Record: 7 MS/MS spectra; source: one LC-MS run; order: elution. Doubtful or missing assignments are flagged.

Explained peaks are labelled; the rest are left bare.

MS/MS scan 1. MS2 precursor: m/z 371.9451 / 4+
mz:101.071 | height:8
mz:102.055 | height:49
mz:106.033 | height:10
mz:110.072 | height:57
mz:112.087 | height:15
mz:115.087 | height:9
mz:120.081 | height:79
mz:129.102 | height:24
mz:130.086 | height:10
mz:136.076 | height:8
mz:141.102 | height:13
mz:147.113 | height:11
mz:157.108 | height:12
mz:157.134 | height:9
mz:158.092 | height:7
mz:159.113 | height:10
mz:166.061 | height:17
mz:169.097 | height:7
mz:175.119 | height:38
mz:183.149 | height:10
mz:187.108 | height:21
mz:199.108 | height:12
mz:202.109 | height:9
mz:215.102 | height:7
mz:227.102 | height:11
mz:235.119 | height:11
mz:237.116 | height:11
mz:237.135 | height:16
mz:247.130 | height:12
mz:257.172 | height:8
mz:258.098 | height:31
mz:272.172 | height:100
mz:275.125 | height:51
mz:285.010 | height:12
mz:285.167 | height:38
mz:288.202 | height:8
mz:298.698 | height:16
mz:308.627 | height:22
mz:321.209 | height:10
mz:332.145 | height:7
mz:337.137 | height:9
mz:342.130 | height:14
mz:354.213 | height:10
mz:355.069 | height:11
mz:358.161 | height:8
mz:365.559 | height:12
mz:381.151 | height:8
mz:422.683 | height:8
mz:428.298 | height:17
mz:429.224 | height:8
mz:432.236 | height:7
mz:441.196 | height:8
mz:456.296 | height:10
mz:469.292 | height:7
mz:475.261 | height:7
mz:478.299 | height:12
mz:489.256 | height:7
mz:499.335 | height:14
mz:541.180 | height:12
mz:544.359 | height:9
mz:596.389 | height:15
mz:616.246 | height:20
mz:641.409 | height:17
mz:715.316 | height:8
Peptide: not identified

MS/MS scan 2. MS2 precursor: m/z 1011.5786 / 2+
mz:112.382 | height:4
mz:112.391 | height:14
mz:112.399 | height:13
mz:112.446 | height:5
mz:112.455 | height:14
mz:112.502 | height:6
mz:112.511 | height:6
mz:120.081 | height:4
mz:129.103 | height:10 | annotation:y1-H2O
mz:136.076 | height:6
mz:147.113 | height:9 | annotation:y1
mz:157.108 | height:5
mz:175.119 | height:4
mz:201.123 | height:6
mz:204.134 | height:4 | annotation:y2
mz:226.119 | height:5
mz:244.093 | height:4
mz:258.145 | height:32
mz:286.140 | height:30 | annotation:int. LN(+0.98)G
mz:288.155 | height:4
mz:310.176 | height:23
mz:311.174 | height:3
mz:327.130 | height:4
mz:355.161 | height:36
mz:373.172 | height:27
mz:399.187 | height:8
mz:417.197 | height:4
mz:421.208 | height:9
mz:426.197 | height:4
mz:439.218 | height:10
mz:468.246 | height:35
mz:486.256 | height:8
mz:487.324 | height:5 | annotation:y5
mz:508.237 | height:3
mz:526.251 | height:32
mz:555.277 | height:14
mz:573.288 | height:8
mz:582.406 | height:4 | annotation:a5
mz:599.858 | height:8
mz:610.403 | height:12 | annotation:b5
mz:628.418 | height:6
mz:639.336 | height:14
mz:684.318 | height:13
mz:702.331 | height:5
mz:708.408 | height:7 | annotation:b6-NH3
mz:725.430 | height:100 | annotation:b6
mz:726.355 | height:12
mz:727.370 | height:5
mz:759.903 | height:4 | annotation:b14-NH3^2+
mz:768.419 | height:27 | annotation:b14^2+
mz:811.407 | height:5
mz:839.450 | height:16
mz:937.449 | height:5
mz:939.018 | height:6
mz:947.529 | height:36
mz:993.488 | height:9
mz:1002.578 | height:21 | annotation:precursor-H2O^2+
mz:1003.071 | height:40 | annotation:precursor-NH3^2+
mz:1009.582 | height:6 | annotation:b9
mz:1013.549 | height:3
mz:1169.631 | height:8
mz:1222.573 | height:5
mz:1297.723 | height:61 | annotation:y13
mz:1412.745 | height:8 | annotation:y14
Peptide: RQVLLN(+0.98)GVQPSRADALVGK 75%; or another sequence or form 25%

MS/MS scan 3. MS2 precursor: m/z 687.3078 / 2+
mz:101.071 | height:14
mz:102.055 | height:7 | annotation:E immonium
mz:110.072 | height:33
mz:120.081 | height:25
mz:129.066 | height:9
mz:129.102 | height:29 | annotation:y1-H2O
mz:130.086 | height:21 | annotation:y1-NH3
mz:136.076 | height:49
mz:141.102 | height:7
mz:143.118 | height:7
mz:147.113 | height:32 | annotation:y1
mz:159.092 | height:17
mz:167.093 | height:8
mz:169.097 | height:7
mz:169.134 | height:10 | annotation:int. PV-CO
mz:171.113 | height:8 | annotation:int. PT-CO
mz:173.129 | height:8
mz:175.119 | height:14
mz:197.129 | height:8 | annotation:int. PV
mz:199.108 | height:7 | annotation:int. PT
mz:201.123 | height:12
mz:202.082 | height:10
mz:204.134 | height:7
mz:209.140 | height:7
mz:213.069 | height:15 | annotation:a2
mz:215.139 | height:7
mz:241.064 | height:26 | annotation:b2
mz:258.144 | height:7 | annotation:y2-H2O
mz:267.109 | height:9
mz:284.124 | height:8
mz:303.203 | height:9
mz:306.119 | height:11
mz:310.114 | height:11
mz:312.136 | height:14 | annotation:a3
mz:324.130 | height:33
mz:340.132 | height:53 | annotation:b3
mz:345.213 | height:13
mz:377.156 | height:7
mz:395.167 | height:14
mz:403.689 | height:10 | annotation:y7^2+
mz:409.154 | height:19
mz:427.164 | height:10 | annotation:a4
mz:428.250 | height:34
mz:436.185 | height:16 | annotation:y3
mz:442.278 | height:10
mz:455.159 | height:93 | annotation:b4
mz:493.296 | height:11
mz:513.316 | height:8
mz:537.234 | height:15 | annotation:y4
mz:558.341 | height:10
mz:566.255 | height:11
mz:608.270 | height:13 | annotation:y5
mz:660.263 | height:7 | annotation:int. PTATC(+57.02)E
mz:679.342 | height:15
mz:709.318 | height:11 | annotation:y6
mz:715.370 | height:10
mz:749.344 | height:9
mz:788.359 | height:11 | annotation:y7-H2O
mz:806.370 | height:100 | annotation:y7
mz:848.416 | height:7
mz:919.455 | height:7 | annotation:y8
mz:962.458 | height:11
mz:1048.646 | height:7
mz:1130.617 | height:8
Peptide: C(+39.99)PVDLPTATC(+57.02)EK 75%; or another sequence or form 25%

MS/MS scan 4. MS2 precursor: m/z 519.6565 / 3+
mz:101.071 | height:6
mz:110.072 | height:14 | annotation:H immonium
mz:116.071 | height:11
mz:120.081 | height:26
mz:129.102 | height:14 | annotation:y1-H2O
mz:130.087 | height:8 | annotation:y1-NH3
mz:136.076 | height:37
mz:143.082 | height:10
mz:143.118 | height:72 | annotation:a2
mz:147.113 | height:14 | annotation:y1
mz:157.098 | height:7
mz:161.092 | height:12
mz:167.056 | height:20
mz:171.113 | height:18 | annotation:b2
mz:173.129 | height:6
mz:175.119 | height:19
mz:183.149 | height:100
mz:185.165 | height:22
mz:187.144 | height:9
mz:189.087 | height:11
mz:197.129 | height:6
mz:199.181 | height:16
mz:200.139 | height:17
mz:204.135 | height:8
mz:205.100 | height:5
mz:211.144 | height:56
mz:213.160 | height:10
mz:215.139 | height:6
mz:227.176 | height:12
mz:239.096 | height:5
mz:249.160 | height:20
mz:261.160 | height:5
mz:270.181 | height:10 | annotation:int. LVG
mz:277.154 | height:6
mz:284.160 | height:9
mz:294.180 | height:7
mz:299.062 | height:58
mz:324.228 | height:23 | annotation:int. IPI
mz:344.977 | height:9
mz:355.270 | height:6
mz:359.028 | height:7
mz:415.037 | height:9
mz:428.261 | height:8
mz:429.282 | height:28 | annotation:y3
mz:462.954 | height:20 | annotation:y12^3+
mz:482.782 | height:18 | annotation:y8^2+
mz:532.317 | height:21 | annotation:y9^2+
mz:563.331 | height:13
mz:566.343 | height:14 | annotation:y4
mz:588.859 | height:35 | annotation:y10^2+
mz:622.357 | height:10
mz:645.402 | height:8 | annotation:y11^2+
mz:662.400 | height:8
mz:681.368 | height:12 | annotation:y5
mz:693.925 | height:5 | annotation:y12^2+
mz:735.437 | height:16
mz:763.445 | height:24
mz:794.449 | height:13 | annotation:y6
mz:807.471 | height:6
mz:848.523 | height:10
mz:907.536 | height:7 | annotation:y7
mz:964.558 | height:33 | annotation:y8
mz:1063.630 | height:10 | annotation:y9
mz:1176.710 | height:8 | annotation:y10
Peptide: GIPILVGLLDHPK(+57.02)K 70%; or another sequence or form 30%

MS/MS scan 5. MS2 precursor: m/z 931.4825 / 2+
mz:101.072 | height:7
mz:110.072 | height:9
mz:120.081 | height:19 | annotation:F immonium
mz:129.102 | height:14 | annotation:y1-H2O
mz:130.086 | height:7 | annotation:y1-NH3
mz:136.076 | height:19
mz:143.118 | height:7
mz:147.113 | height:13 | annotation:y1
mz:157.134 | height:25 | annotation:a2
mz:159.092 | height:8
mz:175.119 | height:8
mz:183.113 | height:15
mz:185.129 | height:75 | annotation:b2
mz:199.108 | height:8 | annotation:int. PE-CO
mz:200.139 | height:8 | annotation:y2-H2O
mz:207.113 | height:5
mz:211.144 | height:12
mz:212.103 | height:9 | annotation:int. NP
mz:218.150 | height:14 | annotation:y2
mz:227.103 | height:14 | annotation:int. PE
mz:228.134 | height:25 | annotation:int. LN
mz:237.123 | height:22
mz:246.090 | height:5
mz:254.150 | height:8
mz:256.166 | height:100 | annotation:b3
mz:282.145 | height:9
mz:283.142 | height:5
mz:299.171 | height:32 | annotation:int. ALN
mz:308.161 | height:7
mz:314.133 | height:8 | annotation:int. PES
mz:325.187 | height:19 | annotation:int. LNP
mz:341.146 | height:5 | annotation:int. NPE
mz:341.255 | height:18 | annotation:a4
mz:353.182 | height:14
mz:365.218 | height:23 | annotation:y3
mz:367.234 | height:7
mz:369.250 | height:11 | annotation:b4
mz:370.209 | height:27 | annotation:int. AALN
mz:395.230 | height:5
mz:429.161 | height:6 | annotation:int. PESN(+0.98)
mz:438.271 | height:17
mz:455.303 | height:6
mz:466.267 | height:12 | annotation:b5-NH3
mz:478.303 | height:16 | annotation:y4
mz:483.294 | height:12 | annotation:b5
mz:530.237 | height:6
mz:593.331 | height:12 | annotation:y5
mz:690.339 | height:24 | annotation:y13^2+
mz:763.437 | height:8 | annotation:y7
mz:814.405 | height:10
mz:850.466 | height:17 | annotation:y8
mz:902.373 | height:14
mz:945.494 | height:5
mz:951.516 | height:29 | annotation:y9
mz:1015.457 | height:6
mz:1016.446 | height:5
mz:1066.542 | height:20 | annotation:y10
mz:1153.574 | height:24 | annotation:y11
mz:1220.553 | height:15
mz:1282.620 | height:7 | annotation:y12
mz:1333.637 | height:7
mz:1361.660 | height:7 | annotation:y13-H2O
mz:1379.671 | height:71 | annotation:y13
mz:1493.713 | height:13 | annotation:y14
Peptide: LAALNPESN(+0.98)TSGLDIFAK 99%
Modified residues: deamidation on N9 | Precursor error: +1.9 ppm | Matched intensity: 74% | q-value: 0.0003 | Species: Mus musculus | Order not fixed by the main ion series: L1-A2, G12-L13

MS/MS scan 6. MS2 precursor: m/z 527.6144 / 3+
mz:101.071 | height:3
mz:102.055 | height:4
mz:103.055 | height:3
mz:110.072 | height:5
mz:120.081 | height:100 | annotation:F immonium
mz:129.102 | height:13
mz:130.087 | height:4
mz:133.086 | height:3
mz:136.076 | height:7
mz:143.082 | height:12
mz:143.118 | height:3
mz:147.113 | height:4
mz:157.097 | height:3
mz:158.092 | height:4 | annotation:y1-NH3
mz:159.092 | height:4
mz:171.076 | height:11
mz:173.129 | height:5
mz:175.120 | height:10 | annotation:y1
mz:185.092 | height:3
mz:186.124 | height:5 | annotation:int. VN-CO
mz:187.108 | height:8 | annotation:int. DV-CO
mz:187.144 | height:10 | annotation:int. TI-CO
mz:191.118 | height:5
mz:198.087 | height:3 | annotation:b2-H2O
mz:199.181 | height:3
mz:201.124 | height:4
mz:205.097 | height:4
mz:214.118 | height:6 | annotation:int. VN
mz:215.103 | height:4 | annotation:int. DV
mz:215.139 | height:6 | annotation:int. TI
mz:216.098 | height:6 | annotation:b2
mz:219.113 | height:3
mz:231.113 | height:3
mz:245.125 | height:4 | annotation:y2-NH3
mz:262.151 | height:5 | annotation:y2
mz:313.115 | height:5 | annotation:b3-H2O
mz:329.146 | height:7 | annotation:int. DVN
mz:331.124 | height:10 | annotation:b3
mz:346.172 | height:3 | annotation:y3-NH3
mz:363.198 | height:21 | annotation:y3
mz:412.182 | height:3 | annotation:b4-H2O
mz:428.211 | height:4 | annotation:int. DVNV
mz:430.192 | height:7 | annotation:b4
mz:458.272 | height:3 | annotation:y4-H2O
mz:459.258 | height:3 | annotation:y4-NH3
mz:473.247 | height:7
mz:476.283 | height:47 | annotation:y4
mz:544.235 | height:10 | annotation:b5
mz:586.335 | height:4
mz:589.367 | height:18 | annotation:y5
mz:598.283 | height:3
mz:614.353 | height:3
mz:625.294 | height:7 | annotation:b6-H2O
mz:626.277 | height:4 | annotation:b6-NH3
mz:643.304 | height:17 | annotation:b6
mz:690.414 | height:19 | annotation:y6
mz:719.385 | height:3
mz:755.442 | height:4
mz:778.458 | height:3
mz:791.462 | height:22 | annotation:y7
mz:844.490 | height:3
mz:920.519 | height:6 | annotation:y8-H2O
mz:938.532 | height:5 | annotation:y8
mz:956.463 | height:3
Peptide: (+57.02)-GTDVNVFTTILTSR 70%; or another sequence or form 30%

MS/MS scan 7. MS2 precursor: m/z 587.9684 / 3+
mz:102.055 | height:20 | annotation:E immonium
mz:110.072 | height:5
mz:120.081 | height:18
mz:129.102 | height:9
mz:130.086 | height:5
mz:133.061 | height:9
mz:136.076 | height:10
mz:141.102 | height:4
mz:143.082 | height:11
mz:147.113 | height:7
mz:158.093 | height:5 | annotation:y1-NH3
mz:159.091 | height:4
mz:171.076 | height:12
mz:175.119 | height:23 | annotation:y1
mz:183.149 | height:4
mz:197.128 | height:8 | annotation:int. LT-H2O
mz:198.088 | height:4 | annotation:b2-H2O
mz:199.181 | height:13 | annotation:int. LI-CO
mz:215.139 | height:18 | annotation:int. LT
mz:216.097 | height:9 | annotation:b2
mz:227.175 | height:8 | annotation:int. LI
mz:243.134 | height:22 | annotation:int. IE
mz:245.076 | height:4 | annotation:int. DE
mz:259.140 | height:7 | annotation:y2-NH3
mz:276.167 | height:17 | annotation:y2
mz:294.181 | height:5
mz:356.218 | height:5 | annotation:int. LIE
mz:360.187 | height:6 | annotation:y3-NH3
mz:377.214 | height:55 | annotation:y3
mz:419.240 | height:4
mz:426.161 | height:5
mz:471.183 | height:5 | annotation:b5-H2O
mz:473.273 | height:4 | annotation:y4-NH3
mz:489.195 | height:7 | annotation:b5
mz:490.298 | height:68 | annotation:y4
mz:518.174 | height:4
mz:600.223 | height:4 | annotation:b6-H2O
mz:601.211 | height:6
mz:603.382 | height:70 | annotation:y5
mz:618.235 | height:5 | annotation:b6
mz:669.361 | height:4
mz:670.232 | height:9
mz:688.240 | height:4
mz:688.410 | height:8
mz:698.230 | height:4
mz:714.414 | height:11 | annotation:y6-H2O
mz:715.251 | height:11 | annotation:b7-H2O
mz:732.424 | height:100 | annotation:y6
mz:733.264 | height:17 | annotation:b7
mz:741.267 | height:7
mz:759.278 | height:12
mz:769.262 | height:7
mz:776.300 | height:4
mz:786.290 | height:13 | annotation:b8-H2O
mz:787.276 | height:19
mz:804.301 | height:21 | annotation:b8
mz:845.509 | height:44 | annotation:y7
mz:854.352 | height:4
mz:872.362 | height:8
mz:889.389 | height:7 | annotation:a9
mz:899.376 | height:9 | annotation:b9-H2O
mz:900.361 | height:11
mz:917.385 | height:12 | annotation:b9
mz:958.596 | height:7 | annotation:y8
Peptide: (+57.02)-GTGTDEDALIEILTTR 40%; or GTGTD(+57.02)EDALIEILTTR 30%; or another sequence or form 30%
Same sequence; the site is what is uncertain.

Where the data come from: Species listed for the study: Homo sapiens and Mus musculus. The study profiles the proteome of exosomes and exomeres from cancer cell lines, tissue explants, plasma and other bodily fluids to find pan-exosome markers and cancer-specific exosomal protein biomarkers. Proteins were cut into peptides with trypsin. Precursors were fragmented using HCD.